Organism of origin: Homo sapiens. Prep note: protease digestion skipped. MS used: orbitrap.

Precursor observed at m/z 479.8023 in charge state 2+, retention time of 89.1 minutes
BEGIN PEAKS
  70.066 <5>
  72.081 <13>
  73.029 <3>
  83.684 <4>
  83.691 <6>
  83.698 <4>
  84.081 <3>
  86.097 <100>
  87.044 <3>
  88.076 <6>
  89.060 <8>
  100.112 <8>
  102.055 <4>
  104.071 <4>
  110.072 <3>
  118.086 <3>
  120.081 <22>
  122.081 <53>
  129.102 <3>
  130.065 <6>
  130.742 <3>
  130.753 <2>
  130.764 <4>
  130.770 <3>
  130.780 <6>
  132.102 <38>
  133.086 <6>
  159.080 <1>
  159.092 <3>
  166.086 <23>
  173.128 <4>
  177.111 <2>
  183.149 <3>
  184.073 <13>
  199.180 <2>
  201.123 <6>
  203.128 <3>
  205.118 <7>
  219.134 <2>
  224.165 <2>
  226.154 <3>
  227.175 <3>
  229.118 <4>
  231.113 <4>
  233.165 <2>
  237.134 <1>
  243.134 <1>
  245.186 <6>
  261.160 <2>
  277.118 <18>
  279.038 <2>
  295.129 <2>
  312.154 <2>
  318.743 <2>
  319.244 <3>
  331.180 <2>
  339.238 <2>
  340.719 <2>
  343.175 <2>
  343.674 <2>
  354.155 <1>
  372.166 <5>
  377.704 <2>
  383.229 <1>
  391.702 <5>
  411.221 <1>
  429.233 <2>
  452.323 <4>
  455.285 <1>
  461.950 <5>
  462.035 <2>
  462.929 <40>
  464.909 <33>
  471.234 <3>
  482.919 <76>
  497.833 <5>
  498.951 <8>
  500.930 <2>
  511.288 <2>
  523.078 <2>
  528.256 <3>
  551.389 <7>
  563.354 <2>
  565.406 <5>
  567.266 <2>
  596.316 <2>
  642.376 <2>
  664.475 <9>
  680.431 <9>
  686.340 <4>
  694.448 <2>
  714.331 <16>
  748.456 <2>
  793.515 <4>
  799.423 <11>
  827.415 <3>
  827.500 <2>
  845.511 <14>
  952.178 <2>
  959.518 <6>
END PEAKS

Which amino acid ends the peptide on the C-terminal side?
F, phenylalanine.

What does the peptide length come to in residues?
Residue count: 8.

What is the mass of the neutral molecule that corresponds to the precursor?
That works out to 957.590 Da: (m/z − 1.00728) × 2.

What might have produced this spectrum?
LPKLLVEF
Posterior probability: 99%

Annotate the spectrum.
Imm-L/I at 86.097; y1 at 166.086; Imm-F at 120.081; y2-H2O at 277.118; y7 at 845.511; Imm-V at 72.081; internal-PKLLVE at 680.431; b6 at 664.475; internal-PKLLV at 551.389; Imm-P at 70.066; b5 at 565.406; b4 at 452.323; Imm-E at 102.055; b7 at 793.515; Imm-K-NH3 at 84.081; a2 at 183.149; y2 at 295.129; b3 at 339.238; y6 at 748.456; y7-H2O at 827.500; internal-LLVE at 455.285

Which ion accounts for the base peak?
That peak, m/z 86.097, is Imm-L/I: the immonium ion of leucine or isoleucine.

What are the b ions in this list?
b3, b4, b5, b6 and b7.

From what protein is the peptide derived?
ATP-dependent RNA helicase DDX54 (DDX54, Q8TDD1), residues 281 to 288.